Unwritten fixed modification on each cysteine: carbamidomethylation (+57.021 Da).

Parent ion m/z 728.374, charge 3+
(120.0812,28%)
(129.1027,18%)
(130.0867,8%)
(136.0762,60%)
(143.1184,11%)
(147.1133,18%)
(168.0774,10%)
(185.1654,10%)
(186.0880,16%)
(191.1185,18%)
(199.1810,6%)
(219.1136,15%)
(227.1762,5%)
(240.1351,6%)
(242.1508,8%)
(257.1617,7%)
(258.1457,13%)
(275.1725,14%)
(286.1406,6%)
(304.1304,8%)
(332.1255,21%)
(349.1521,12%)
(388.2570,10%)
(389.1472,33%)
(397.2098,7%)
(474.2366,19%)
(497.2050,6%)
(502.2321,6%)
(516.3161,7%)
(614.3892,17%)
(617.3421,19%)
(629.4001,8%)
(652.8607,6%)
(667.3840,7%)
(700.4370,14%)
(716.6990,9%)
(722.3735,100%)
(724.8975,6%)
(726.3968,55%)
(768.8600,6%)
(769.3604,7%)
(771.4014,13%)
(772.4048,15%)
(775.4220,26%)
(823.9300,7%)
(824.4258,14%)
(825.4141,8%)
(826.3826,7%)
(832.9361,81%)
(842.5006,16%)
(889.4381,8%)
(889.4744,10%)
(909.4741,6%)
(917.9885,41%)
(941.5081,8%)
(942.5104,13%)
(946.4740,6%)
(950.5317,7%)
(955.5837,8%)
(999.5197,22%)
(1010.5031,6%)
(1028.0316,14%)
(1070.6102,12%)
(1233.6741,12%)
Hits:
1. QGYGIDTDRLNSYALQIQK [confident]
Share of listed intensity explained: 65%
Backbone bonds with an ion: 15 of 18
Observed mass: 2182.100 Da
Ion assignments:
y1-H2O 129.1027
y1-NH3 130.0867
imm Y 136.0762
y1 147.1133
b2-H2O 168.0774
b2 186.0880
internal-LQ 242.1508
y2-H2O 257.1617
y2-NH3 258.1457
y2 275.1725
internal-GID 286.1406
b3-NH3 332.1255
b3 349.1521
y3 388.2570
b4-NH3 389.1472
b5-NH3 502.2321
y4 516.3161
y5 629.4001
y11++ 667.3840
y6 700.4370
prec-H2O+++ 722.3735
y12++ 724.8975
b14-H2O++ 768.8600
b14-H2O++ isotope 769.3604
y13++ 775.4220
y14-H2O++ 823.9300
y14-NH3++ 824.4258
y14++ 832.9361
b16-H2O++ 889.4381
y15++ 889.4744
y16-NH3++ 909.4741
y16++ 917.9885
b17-NH3++ 946.4740
y8 950.5317
y17++ 999.5197
b18-NH3++ 1010.5031
y18++ 1028.0316

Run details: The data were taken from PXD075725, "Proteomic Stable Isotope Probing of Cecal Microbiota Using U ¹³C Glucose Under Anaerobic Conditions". Sample conditions: organism: mouse cecal microbiota; treatment: 100% U-13C glucose labelling; medium: deoxygenated M9 medium with 0.3 g/L sodium thioglycolate; setting: anaerobic incubation. The digestion used trypsin. Mass spectrometer Orbitrap Fusion Lumos, fragmentation HCD.